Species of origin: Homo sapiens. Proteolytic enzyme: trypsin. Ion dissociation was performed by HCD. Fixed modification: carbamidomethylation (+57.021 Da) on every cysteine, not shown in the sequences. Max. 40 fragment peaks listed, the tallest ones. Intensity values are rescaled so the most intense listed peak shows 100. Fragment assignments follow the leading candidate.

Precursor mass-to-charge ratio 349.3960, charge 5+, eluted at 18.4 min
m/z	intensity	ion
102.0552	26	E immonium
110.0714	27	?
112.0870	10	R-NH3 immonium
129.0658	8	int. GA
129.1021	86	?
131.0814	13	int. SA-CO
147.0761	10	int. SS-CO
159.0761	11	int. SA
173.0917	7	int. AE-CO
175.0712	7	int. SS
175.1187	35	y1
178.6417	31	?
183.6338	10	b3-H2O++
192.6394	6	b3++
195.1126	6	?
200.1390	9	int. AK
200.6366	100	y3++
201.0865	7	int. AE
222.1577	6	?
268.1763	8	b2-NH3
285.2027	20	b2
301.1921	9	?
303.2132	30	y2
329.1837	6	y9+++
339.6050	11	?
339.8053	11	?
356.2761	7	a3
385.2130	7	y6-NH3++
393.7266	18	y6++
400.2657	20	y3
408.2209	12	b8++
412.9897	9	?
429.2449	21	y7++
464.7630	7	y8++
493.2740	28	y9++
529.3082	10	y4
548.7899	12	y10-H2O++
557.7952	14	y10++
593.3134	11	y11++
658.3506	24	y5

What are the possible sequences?
RKVSSAEGAAKEEPKR (secure, 99%)

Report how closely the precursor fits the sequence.
Since the calculated m/z is 349.3960, the error works out to +0.1 ppm.